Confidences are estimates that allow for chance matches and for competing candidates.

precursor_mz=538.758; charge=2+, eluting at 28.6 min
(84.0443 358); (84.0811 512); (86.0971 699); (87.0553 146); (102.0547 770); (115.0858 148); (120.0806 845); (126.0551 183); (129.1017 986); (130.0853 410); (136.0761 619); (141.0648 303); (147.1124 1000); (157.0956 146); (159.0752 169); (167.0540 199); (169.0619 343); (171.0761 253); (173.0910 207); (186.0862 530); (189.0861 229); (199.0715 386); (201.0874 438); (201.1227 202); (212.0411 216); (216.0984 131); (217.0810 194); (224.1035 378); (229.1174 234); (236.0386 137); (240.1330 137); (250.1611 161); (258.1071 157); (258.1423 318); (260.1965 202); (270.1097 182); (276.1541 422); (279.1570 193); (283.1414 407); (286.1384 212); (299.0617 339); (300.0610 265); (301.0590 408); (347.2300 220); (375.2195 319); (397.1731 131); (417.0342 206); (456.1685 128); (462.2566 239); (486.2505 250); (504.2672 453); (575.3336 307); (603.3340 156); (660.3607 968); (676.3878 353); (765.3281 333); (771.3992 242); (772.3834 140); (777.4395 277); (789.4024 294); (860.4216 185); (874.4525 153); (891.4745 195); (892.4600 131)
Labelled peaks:
y(1): 147.1124
y(2): 276.1541
y(3): 375.2195
y(4): 504.2672
y(5): 603.3340
y(6): 660.3607
y(7): 789.4024
y(8): 860.4216
b(2): 217.0810
y(1)-H2O: 129.1017
y(1)-NH3: 130.0853
y(2)-H2O: 258.1423
y(4)-H2O: 486.2505
y(7)-H2O: 771.3992
y(7)-NH3: 772.3834
b(2)-H2O: 199.0715
b(3)-H2O: 270.1097
b(5)-H2O: 456.1685
a(1): 102.0547
a(2): 189.0861
internal-AEG: 258.1071
internal-EGV: 286.1384
imm(E-H2O): 84.0443
imm(K-NH3): 84.0811
Potential peptides:
1) ESAEGVEVEK, probability 0.99
Calculated mass: 1075.5033 Da | Source protein: Uncharacterized protein YFR016C (YFR016C, P43597) | Location: 658-667 | Observed mass: 1075.501 Da | Order taken from the database: E1-S2
Probable co-eluting peptide: ANNTTIDTVK [z=2] - b(2) 186.0862, y(3) 347.2300, y(4) 462.2566, y(6) 676.3878, y(8) 891.4745

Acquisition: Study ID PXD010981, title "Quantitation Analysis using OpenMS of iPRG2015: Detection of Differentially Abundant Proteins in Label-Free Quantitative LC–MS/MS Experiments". The analysed material came from Saccharomyces cerevisiae. The sample: strain: S288c (ATCC 204508); material: tryptic digest of whole cells with spiked-in protein digests; spike-in mixture: sample 1. The proteins underwent trypsin digestion. Fragment spectra were generated by HCD and measured on Q Exactive.